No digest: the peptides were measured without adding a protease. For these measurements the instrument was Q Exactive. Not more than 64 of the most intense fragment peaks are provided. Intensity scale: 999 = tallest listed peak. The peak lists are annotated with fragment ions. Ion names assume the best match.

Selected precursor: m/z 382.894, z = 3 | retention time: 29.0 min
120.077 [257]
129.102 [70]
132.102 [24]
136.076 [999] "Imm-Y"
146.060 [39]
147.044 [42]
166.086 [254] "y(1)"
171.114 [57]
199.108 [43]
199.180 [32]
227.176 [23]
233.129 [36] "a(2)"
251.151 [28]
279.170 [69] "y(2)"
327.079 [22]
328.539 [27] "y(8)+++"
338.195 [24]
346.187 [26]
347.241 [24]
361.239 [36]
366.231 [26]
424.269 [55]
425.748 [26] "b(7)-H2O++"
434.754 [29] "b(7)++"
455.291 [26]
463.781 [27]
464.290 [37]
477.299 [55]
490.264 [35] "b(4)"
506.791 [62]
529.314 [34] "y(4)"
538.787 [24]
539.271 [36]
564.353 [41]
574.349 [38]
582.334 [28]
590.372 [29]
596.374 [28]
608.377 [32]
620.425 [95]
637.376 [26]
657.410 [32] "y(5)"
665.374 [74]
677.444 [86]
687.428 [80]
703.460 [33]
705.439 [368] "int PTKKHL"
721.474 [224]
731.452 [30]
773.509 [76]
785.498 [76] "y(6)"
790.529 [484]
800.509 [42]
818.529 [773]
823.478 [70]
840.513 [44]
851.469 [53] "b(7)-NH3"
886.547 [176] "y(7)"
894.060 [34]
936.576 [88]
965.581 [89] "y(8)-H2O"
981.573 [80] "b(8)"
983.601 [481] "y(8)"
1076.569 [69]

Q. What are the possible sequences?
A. YPTKKHLIF
Certainty: 0.99